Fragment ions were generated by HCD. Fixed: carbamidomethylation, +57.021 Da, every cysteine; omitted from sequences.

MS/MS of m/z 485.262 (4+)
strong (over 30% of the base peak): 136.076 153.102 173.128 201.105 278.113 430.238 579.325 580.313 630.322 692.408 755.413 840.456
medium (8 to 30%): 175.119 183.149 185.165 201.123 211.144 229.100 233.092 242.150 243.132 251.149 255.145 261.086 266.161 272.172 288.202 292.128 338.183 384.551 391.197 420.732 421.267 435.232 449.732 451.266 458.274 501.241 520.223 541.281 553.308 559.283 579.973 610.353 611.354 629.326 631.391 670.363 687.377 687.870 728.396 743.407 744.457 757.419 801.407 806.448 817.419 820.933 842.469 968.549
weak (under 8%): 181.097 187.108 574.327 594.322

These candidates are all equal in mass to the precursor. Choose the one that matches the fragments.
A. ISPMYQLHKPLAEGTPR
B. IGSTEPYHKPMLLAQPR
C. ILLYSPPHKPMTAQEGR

A
Ion matches (b and y): 14 for A, 2 for B and 2 for C.

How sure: 99%
Assigned peaks:
| m/z | ion |
|---|---|
| 175.119 | y1+ |
| 272.172 | y2+ |
| 430.238 | y4+ |
| 559.283 | y5+ |
| 630.322 | y6+ |
| 743.407 | y7+ |
| 840.456 | y8+ |
| 420.732 | y8++ |
| 968.549 | y9+ |
| 553.308 | y10++ |
| 755.413 | y13++ |
| 820.933 | y14++ |
| 579.973 | y15+++ |
| 435.232 | y15++++ |
| 201.123 | b2+ |
| 255.145 | y2-NH3+ |
| 173.128 | a2+ |
| 183.149 | internal-PL-CO |
| 201.105 | internal-PM-CO |
| 211.144 | internal-PL |
| 229.100 | internal-PM |
| 242.150 | internal-QL |
| 251.149 | internal-LH |
| 266.161 | internal-HK |
| 292.128 | internal-YQ |
| 520.223 | internal-PMYQ |
| 136.076 | Imm-Y |
Likely interfering peptide: YNLQIYR, charge 2, m/z 485.26; its peaks: b2+ 278.113, y2+ 338.183, b3+ 391.197, y3+ 451.266, y4+ 579.325, y5+ 692.408, y6+ 806.448